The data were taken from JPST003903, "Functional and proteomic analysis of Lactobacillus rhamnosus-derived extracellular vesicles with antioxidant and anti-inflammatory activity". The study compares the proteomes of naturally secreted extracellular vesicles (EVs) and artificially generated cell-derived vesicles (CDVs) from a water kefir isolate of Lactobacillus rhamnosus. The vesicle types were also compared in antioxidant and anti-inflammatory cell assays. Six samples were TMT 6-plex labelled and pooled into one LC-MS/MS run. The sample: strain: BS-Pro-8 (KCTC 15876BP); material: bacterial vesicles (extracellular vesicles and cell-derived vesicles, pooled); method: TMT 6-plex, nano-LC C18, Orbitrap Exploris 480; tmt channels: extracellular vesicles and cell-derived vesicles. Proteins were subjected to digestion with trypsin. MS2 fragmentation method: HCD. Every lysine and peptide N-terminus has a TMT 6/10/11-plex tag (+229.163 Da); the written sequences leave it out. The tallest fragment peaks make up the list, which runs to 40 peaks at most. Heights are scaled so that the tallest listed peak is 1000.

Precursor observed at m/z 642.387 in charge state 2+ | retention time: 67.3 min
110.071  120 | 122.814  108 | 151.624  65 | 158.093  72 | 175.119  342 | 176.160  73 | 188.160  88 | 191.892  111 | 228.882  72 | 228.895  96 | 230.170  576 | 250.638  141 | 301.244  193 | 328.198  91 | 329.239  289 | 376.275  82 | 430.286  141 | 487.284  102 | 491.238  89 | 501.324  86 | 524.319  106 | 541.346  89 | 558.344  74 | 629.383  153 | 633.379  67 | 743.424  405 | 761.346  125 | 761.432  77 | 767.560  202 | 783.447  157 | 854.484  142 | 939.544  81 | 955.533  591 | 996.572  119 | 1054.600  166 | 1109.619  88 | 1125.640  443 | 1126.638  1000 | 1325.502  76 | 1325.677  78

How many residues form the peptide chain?
It contains 11 residues.

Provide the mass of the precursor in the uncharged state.
Neutral mass = 2 × (m/z − 1.00728) = 1282.759 Da.

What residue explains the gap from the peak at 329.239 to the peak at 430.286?
The separation is 101.047, consistent with threonine (T) at residue mass 101.048.

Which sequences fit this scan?
1) VTAGANPVGIR (confidence 99%)

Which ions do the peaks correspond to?
955.53 y10; 230.17 tag ion; 743.42 b6; 175.12 y1; 329.24 b1; 301.24 a1; 783.45 y8; 629.38 b5; 854.48 y9; 430.29 b2; 996.57 b9; 524.32 y5-NH3; 328.20 y6²⁺; 541.35 y5; 501.32 b3; 939.54 b8; 558.34 b4; 158.09 y1-NH3; 633.38 precursor-H2O²⁺

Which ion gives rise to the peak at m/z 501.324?
The signal at m/z 501.324 corresponds to b3, namely the first 3 residues (VTA), charge 1+.